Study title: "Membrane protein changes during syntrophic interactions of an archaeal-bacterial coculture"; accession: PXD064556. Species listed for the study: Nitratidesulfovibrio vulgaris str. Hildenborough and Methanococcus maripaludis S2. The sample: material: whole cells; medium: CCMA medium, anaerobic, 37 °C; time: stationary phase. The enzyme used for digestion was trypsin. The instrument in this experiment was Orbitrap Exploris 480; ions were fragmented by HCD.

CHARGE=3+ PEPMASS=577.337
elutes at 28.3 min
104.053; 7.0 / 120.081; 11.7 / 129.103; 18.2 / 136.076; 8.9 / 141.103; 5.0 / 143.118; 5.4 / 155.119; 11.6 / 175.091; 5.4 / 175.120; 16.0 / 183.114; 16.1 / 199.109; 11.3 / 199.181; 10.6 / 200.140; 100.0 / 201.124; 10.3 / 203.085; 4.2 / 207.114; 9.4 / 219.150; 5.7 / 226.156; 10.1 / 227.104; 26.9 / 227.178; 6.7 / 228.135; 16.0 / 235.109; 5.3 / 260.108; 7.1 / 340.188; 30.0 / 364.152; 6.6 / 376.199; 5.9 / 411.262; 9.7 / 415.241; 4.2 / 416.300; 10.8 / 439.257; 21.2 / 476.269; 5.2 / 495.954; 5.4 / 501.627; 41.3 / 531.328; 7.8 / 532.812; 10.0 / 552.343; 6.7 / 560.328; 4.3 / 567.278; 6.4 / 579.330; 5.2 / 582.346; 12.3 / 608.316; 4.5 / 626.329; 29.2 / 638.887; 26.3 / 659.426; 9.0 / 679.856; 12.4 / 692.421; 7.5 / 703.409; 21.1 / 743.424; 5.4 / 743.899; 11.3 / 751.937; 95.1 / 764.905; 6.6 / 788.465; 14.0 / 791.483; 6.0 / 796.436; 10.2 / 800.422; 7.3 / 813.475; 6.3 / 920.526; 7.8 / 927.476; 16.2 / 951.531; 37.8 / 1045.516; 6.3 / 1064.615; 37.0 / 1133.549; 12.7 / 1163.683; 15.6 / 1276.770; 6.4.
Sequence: NLPELVIYEKDKIR (prob. 99%)
Mods: none
Chemical formula: C79H132N20O23
Bonds covered: 11 of 13
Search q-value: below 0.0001
Protein: Methyl-accepting chemotaxis protein (DVU_3082, Q726M4)
Residues: 117-130
Neutral mass: 1728.989 Da
Order taken from the database: N1-L2, K12-I13
Assigned peaks: 136.076 [Imm-Y], 175.120 [y1], 199.109 [PE-CO internal], 200.140 [a2], 227.104 [PE internal], 228.135 [b2], 340.188 [LPE internal], 416.300 [y3], 439.257 [PELV internal], 476.269 [y7^2], 501.627 [y12^3], 531.328 [y4], 532.812 [y8^2], 552.343 [PELVI internal], 582.346 [y9^2], 638.887 [y10^2], 659.426 [y5], 703.409 [y11^2], 743.424 [y12-NH3^2], 751.937 [y12^2], 788.465 [y6], 951.531 [y7], 1064.615 [y8], 1163.683 [y9], 1276.770 [y10]